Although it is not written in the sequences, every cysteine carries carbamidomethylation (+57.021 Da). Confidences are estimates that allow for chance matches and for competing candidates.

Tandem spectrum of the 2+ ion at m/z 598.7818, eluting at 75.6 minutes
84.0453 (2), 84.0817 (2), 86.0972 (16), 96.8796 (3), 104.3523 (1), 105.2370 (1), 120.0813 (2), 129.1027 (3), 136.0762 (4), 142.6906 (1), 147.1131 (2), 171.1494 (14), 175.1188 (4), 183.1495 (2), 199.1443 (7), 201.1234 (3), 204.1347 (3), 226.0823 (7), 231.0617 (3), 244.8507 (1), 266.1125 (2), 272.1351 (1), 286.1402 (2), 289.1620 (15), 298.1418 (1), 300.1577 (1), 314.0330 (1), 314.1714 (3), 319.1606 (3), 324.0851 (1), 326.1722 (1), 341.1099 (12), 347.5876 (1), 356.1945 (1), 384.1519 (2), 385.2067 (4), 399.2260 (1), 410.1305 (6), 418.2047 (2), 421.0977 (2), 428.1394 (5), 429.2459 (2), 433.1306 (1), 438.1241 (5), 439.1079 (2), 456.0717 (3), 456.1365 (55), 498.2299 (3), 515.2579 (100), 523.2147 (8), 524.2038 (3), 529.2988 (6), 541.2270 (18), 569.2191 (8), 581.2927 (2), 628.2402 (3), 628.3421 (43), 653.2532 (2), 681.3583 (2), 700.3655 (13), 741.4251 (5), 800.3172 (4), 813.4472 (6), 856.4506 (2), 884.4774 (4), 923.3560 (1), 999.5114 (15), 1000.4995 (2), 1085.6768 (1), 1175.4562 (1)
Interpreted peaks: 84.0453 a1, 86.0972 L/I immonium, 175.1188 y1, 226.0823 b2, 231.0617 internal-DD, 272.1351 y2-NH3, 289.1620 y2, 324.0851 b3-NH3, 341.1099 b3, 418.2047 y3, 428.1394 a4, 438.1241 b4-H2O, 439.1079 b4-NH3, 456.1365 b4, 498.2299 y4-NH3, 515.2579 y4, 541.2270 a5, 569.2191 b5, 628.3421 y5, 741.4251 y6, 856.4506 y7
Hits:
  (pyro)-QNDDILPENR	confident, 99%
Chemical formula: C49H77N15O20 | Monoisotopic mass: 1195.5469 Da | Precursor error: +1.8 ppm | Explained intensity: 65% | Bond coverage: 8 of 9 | Protein: Enhancer of mRNA-decapping protein 3 (EDC3, P39998) | Position in protein: 125-134 | Precursor neutral mass: 1195.549 Da

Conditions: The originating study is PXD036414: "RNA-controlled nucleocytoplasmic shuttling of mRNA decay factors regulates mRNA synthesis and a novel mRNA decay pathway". The sample was sourced from Saccharomyces cerevisiae. The study asks how nucleocytoplasmic shuttling of the yeast mRNA decay factor Xrn1, imported by the karyopherin Kap120 through two nuclear localization sequences, controls mRNA synthesis and decay. Proteomics runs profile the interactome of FLAG-tagged Xrn1 purified from yeast. Sample conditions: treatment: anti-FLAG pull-down (bait Xrn1-FLAG); extract: SDS-PAGE in-gel tryptic digest. Digestion: trypsin. Instrument: Q Exactive; fragmentation: HCD.